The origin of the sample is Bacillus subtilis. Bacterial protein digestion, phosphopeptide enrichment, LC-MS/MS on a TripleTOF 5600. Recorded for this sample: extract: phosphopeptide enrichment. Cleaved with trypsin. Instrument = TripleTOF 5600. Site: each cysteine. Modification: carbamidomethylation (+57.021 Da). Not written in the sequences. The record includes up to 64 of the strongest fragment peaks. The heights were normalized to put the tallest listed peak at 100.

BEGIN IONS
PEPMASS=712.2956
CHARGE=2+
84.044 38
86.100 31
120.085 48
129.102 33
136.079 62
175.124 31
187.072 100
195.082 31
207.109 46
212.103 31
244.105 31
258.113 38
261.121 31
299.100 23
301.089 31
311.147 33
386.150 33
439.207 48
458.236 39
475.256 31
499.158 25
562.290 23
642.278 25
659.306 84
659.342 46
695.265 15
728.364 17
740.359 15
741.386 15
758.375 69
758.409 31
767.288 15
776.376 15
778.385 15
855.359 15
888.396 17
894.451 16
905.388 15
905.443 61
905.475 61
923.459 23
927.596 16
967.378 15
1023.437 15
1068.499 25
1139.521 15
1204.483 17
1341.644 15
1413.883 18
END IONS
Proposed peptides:
1) GEAYFVDS[+79.9663]NSVR - 0.95
Bond coverage: 3 of 11
From protein: Dihydrolipoyl dehydrogenase (pdhD, P21880)
Observed mass: 1422.577 Da
Residues the ladder does not order: G1-E2, Y4-S8, N9-R12
Fragment ions: y(4) = 475.26 | b(2) = 187.07 | b(3) = 258.11 | y(4)-NH3 = 458.24 | y(6)-H3PO4 = 659.31 | y(7)-H3PO4 = 758.38 | y(8)-H3PO4 = 905.44 | y(9)-H3PO4 = 1068.50 | imm(E-H2O) = 84.04